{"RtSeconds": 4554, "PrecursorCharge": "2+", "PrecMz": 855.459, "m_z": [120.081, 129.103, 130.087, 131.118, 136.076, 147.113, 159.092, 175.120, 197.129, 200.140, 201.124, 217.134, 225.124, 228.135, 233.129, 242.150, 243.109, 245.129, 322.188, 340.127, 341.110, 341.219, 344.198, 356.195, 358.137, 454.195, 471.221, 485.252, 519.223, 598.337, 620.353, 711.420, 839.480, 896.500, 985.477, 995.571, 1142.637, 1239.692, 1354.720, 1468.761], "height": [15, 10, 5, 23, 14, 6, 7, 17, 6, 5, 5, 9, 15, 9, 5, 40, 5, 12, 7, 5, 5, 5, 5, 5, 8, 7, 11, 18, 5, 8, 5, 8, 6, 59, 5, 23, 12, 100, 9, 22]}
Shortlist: {"LQNDPFVGQLIYFR": "99%"}
Modifications: none
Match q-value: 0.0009
Observed mass: 1708.903 Da
Fragment ions: y1 at 175.120 | y2 at 322.188 | y3 at 485.252 | y4 at 598.337 | y5 at 711.420 | y6 at 839.480 | y7 at 896.500 | y8 at 995.571 | y9 at 1142.637 | y10 at 1239.692 | y10++ at 620.353 | y11 at 1354.720 | y12 at 1468.761 | b2 at 242.150 | b3 at 356.195 | b4 at 471.221 | b2-NH3 at 225.124 | b4-NH3 at 454.195 | int(PF-CO) at 217.134 | int(QN) at 243.109 | int(PF) at 245.129 | int(PFV) at 344.198 | int(QND) at 358.137 | imm F at 120.081 | imm Y at 136.076

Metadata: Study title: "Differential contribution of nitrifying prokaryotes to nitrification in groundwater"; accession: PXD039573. The sample: material: groundwater filter biomass (0.2 µm); setting: karstic carbonate rock aquifer groundwater; extract: phenol-chloroform protein extract, in-gel tryptic digest. The proteins were cleaved with trypsin. Precursors were fragmented using HCD; instrument: Q Exactive HF.